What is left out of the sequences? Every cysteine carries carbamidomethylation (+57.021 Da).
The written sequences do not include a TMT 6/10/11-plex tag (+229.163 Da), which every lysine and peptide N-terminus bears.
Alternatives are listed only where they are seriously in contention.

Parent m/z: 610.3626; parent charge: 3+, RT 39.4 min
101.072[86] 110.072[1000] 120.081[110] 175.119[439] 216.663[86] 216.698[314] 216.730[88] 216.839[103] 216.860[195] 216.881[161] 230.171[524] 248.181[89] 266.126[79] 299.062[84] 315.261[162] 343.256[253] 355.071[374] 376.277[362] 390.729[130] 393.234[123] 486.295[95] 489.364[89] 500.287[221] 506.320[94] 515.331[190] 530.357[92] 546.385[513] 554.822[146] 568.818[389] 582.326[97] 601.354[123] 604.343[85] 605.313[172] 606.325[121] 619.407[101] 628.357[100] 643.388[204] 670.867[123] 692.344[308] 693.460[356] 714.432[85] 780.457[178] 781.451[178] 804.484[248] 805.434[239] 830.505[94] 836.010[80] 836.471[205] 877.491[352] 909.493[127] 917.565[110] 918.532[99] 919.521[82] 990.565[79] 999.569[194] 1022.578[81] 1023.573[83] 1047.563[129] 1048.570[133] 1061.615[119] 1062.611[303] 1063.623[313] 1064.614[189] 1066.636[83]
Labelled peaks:
mz,ion
110.072,immonium H
120.081,immonium F
230.171,whole tag
315.261,a1
343.256,b1
376.277,y1
489.364,y2
500.287,b6++
546.385,y3
568.818,b7++
601.354,y8++
670.867,b9++
693.460,y4
830.505,y5
999.569,b6
Rank 1: IREEIEHFGIK, 0.99
Mods: only the fixed ones | Elemental formula: C78[13C]8H139N19[15N]2O22 | Mass error: +2.6 ppm | Precursor neutral mass: 1828.066 Da | Order not shown by the fragments: R2-E3, E4-E6

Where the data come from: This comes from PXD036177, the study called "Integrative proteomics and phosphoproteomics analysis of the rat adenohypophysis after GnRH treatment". organism=Rattus norvegicus. Conditions of this sample: material: adenohypophysis; multiplexed conditions: negative control and GnRH (gonadorelin) treated. The protease used was trypsin. Fragment spectra were generated by HCD and measured on Q Exactive HF.